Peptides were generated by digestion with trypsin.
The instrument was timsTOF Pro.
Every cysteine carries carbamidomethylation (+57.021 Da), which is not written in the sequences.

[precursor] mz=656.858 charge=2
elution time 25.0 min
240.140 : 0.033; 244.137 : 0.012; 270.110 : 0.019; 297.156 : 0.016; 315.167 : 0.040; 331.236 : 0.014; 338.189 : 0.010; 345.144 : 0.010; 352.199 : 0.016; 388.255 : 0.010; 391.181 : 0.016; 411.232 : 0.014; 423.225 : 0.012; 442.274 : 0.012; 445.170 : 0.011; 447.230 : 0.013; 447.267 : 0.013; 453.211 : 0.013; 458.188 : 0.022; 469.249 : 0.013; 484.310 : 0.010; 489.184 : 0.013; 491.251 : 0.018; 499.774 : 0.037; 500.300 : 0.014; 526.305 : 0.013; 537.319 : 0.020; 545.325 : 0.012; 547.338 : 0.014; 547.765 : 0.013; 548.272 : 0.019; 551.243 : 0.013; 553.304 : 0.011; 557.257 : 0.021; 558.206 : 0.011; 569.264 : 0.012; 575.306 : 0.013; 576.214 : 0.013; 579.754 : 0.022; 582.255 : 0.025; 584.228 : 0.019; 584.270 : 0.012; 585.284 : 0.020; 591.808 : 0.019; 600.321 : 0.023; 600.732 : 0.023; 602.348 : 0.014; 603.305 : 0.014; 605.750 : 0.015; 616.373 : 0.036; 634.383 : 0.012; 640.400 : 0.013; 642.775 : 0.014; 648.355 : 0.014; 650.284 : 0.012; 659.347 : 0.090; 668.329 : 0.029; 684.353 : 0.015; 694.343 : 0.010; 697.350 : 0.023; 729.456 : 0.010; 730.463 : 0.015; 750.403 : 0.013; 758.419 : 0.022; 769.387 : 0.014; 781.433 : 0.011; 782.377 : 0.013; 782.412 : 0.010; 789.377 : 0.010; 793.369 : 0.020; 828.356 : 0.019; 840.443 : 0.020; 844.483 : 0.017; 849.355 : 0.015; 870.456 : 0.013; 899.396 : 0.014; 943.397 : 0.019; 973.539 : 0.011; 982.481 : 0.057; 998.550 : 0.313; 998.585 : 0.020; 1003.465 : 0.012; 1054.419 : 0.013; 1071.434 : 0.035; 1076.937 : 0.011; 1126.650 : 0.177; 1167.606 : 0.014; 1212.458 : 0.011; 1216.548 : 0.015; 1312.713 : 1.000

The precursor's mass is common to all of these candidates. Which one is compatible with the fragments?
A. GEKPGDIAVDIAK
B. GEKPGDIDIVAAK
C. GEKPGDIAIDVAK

Option A. Matching b and y ions: 13 for A, 11 for B and 11 for C.

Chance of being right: 99%
Fragment assignments: {"prec+": 1312.713, "y10+": 998.550, "y11+": 1126.650, "b10+": 982.481, "b3+": 315.167, "y10++": 499.774, "y6+": 616.373, "b7+": 697.350, "int. PGD": 270.110, "y8+": 844.483, "b3-H2O+": 297.156, "y3+": 331.236, "prec-NH3++": 648.355, "b5+": 469.249, "b6+": 584.270, "y5+": 545.325, "y7+": 729.456}